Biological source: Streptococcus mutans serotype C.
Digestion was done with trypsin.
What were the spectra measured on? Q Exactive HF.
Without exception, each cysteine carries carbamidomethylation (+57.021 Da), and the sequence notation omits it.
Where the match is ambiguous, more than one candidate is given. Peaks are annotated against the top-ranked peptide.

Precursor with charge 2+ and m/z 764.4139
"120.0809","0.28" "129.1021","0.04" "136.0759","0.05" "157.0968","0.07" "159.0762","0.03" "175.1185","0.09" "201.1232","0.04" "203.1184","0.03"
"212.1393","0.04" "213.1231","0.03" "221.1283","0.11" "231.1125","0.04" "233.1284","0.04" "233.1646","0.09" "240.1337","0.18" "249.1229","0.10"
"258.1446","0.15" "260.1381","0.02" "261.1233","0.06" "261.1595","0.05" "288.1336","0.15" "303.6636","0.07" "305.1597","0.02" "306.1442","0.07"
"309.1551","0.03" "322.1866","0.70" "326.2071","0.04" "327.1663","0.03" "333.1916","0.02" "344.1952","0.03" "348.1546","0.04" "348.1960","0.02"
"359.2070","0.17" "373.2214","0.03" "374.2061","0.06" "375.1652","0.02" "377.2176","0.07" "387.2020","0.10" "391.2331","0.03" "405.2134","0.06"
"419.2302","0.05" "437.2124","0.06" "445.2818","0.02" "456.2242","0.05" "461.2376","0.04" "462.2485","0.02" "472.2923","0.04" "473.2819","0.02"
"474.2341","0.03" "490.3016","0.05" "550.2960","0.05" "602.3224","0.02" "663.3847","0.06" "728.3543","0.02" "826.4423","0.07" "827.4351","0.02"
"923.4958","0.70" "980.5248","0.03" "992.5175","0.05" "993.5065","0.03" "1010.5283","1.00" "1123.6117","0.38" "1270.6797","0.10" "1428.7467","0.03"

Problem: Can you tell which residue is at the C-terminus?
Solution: The residue is arginine (R).

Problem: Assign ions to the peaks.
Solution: 175.1185 y1, 322.1866 y2, 437.2124 y3, 550.2960 y4, 663.3847 y5, 826.4423 y6, 923.4958 y7, 462.2485 y7^2, 1010.5283 y8, 1123.6117 y9, 1270.6797 y10, 1428.7467 y12, 157.0968 b2, 258.1446 b3, 405.2134 b4, 305.1597 y2-17, 992.5175 y8-18, 993.5065 y8-17, 240.1337 b3-18, 387.2020 b4-18, 129.1021 a2, 377.2176 a4, 159.0762 internal-GT, 201.1232 internal-IS, 221.1283 internal-TF-28, 231.1125 internal-TF-18, 233.1284 internal-PY-28, 233.1646 internal-FI-28, 249.1229 internal-TF, 261.1233 internal-PY, 261.1595 internal-FI, 288.1336 internal-GTF-18, 306.1442 internal-GTF, 348.1546 internal-SPY, 374.2061 internal-PYI, 419.2302 internal-GTFI, 461.2376 internal-ISPY, 120.0809 immonium F, 136.0759 immonium Y

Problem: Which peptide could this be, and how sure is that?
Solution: VGTFISPYIIDFR
Probability: 0.99
Lower-ranked matches: none in contention